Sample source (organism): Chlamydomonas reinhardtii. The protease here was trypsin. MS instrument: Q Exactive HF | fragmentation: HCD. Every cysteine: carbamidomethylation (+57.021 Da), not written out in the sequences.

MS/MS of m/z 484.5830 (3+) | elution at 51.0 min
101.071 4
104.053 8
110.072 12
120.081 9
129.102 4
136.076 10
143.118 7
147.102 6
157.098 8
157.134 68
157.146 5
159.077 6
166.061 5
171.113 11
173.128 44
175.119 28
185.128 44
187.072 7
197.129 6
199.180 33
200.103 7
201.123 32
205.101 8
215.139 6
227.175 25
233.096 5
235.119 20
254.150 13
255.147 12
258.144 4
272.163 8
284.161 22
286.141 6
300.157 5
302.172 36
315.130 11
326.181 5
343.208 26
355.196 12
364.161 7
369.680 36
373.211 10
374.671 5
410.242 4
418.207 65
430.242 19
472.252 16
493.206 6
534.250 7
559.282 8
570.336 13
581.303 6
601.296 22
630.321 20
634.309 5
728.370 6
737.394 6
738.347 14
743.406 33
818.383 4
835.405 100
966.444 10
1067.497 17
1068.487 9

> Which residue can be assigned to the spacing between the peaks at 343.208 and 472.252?
The distance between the peaks is 129.044, which fits the residue mass of glutamate (E), 129.043.

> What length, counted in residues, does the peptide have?
Length: 13 residues.

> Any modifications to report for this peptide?
The answer is no.

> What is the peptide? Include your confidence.
  IASITMPHEEPAR (very strong, 99%)

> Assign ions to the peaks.
ion	m/z
y7	835.405
a2	157.134
y7^2	418.207
b2	185.128
internal-SI-28	173.128
internal-SIT	302.172
y6^2	369.680
internal-SI	201.123
y1	175.119
y3	343.208
internal-SIT-18	284.161
y5	601.296
internal-PH	235.119
y9	1067.497
y4	472.252
y6	738.347
b3-18	254.150
H immonium	110.072
y8	966.444
internal-ASIT	373.211
M immonium	104.053
b3	272.163
internal-TM-28	205.101
internal-PHE	364.161
y9^2	534.250
internal-IT-18	197.129
internal-PHEE	493.206
internal-AS	159.077
internal-IT	215.139
internal-TM	233.096
y3-17	326.181
y11^2	634.309
y7-17	818.383

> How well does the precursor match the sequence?
The calculated m/z comes out at 484.5819, for an error of +2.3 ppm.